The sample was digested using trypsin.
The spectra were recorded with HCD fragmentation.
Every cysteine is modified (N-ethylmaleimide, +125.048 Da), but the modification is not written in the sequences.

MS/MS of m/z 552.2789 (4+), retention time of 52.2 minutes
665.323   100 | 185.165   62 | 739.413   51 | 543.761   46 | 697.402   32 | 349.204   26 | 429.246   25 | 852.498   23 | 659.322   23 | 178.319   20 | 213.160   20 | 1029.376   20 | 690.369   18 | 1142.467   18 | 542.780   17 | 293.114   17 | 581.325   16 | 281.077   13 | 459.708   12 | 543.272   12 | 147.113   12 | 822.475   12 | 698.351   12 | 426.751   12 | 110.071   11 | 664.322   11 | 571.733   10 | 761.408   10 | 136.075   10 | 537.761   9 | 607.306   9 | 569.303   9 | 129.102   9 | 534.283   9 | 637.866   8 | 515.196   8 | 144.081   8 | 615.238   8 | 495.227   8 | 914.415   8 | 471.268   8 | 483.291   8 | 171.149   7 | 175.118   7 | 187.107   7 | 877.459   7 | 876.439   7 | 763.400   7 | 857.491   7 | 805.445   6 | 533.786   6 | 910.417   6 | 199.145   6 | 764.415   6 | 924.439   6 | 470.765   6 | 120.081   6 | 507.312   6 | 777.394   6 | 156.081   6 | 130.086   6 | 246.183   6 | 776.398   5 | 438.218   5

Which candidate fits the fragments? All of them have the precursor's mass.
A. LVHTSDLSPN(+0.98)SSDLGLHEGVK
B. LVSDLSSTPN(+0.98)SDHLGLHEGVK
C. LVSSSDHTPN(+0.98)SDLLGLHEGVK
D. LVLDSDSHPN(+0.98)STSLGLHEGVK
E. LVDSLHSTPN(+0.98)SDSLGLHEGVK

Result: C, LVSSSDHTPN(+0.98)SDLLGLHEGVK.

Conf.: highly likely
Identified fragments:
m/z 147.113: y_1
m/z 246.183: y_2
m/z 569.303: y_5
m/z 739.413: y_7
m/z 852.498: y_8
m/z 426.751: y_8^2
m/z 483.291: y_9^2
m/z 690.369: y_13^2
m/z 607.306: y_17^3
m/z 665.323: y_19^3
m/z 698.351: y_20^3
m/z 213.160: b_2
m/z 924.439: b_9
m/z 129.102: y_1-18
m/z 130.086: y_1-17
m/z 185.165: a_2
m/z 110.071: imm. H